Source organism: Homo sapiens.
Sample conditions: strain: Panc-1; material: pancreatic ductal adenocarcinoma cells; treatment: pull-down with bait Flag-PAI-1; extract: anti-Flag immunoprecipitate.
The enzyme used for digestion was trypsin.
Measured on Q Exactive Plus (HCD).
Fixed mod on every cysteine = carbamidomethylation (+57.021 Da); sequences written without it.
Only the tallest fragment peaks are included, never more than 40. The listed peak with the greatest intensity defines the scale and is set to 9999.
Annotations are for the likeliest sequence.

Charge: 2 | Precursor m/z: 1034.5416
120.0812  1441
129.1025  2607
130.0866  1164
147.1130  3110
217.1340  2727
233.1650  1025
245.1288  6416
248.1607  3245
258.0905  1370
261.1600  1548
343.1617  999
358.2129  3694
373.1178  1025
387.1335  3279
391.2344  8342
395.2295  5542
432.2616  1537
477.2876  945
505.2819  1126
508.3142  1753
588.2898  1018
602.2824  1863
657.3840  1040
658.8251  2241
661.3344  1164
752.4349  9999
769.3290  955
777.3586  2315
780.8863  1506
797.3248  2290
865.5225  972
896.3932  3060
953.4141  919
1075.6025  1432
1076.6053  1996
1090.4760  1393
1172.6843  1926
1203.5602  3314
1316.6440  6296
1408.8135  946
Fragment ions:
imm(F) 120.08
y1-H2O 129.10
y1-NH3 130.09
y1 147.11
int(PF-CO) 217.13
int(FI-CO) 233.17
int(PF) 245.13
y2 248.16
int(FI) 261.16
int(IPF) 358.21
y3 395.23
int(PFIF) 505.28
y4 508.31
b12^2 602.28
b13^2 658.83
y6 752.43
a8 769.33
b15^2 780.89
b8 797.32
y7 865.52
b9 896.39
b10 953.41
b11 1090.48
y10 1172.68
b12 1203.56
b13 1316.64
y12 1408.81
Shortlist:
  GPSSEAMHVGHLIPFIFTK, probability 0.99
Mods: none | Monoisotopic mass: 2067.0612 Da | Precursor mass error: +3.6 ppm | Matched intensity: 73% | Bonds covered: 11 of 18 | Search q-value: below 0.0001 | From protein: Tryptophan--tRNA ligase, cytoplasmic (WARS1, P23381) | Species: Homo sapiens | Precursor neutral mass: 2067.069 Da | Residues the ladder does not order: G1-M7, P14-F15